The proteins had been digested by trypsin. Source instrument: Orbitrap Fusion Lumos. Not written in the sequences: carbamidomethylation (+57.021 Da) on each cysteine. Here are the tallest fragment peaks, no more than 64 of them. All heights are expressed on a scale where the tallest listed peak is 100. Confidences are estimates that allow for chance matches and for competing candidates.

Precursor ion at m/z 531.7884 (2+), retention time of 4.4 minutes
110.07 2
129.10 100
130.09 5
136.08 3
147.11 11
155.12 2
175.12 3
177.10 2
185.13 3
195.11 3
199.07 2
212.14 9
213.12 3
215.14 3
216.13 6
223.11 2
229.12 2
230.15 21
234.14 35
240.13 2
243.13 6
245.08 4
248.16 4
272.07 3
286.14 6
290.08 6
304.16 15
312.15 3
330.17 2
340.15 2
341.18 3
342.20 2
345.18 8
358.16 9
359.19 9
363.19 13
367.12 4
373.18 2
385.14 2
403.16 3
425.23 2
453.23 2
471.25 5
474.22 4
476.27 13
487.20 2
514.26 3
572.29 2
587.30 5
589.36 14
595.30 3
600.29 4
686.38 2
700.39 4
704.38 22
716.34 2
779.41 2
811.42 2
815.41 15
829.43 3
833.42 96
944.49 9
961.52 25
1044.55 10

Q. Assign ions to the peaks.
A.
m/z 147.11: y1
m/z 234.14: y2
m/z 363.19: y3
m/z 476.27: y4
m/z 589.36: y5
m/z 704.38: y6
m/z 833.42: y7
m/z 961.52: y8
m/z 230.15: b2
m/z 359.19: b3
m/z 474.22: b4
m/z 587.30: b5
m/z 700.39: b6
m/z 829.43: b7
m/z 129.10: y1-H2O
m/z 130.09: y1-NH3
m/z 216.13: y2-H2O
m/z 345.18: y3-H2O
m/z 815.41: y7-H2O
m/z 944.49: y8-NH3
m/z 212.14: b2-H2O
m/z 213.12: b2-NH3
m/z 341.18: b3-H2O
m/z 811.42: b7-H2O
m/z 215.14: int LE-CO
m/z 229.12: int DI
m/z 243.13: int LE
m/z 245.08: int ED
m/z 312.15: int LES-H2O
m/z 330.17: int LES
m/z 340.15: int EDI-H2O
m/z 342.20: int DIL
m/z 358.16: int EDI
m/z 471.25: int EDIL

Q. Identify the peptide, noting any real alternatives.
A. TKEDILESK
Confidence: 0.99

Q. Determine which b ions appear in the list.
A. b2, b3, b4, b5, b6 and b7.

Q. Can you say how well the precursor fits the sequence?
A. Against the calculated m/z of 531.7875, the error is +1.7 ppm.

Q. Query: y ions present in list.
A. y1, y2, y3, y4, y5, y6, y7 and y8.

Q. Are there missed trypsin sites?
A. 1 altogether: after K2.